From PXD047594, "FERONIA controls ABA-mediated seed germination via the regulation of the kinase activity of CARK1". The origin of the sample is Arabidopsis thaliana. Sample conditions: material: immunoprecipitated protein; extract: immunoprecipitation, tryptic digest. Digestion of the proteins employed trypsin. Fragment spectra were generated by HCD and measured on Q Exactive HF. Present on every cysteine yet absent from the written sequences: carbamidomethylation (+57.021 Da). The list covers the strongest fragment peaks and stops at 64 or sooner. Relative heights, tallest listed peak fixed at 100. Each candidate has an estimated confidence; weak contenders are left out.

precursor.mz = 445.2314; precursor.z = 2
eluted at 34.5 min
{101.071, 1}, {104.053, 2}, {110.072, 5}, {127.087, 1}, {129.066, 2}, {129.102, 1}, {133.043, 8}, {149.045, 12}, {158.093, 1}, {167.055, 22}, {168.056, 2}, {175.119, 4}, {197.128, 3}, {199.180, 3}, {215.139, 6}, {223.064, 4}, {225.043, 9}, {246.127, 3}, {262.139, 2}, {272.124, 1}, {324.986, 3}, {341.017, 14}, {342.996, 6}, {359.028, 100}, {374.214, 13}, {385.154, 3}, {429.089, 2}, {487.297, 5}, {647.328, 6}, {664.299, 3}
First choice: EICIGAAR (secure)
PTMs: only the fixed ones
Elemental formula: C36H64N12O12S
Theoretical neutral mass: 888.4487 Da
Error: -0.6 ppm
Termini: one end was not made by the enzyme
Ions assigned: 133.043: imm C(cam), 158.093: y1-NH3, 175.119: y1, 215.139: a2, 374.214: y4, 385.154: b3-H2O, 487.297: y5, 647.328: y6